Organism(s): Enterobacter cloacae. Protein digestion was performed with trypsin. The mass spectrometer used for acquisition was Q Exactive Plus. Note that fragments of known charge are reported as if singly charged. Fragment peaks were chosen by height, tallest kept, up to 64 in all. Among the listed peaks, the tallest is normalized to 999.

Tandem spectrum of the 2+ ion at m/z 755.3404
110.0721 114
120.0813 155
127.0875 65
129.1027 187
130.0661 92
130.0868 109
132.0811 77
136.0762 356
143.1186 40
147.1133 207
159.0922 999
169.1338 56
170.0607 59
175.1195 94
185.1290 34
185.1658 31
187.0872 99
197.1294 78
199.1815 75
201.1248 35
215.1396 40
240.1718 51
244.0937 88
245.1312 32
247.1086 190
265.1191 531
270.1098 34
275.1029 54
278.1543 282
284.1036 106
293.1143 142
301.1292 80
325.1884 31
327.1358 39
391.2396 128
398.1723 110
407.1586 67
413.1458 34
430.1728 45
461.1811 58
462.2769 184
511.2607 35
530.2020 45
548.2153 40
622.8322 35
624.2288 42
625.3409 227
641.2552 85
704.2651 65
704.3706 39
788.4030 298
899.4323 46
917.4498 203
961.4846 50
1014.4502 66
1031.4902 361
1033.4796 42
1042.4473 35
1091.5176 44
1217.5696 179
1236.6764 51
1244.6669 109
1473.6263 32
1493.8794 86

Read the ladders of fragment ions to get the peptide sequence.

The precursor m/z of 755.3404 at charge 2+ translates to a neutral mass of 1508.666 Da.

Starting from water plus a proton (19.018), the y series reads from the C-terminus:
y1 147.1133: +128.0955 = K
y2 278.1543: +131.0410 = M
y3 391.2396: +113.0853 = L/I
y4 462.2769: +71.0373 = A
y5 625.3409: +163.0640 = Y
y6 788.4030: +163.0621 = Y
y7 917.4498: +129.0468 = E
y8 1031.4902: +114.0404 = N
y9 1217.5696: +186.0794 = W
The last y ion falls 292.10 short of MH+, which corresponds to a gap, perhaps E + Y

Result: [292.10 Da]WNEYYALMK, incomplete where a mass is shown. Mass does not tell L from I, so L stands for either.

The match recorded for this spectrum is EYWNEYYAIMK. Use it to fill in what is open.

EY weighs 292.106, for the gap of 292.10.
The peptide's calculated mass is 1508.665 Da.

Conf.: 99%
Ions assigned: y1-H2O at 129.1027, y1-NH3 at 130.0868, Imm-Y at 136.0762, y1 at 147.1133, Imm-W at 159.0922, AI internal at 185.1290, NE internal at 244.0937, IM internal at 245.1312, a2 at 265.1191, b2-H2O at 275.1029, y2 at 278.1543, b2 at 293.1143, WN internal at 301.1292, YY internal at 327.1358, y3 at 391.2396, YYA internal at 398.1723, NEY internal at 407.1586, WNE internal at 430.1728, b3-H2O at 461.1811, y4 at 462.2769, YYAI internal at 511.2607, y5 at 625.3409, b5-H2O at 704.2651, y6 at 788.4030, y7-H2O at 899.4323, y7 at 917.4498, y8 at 1031.4902, y9 at 1217.5696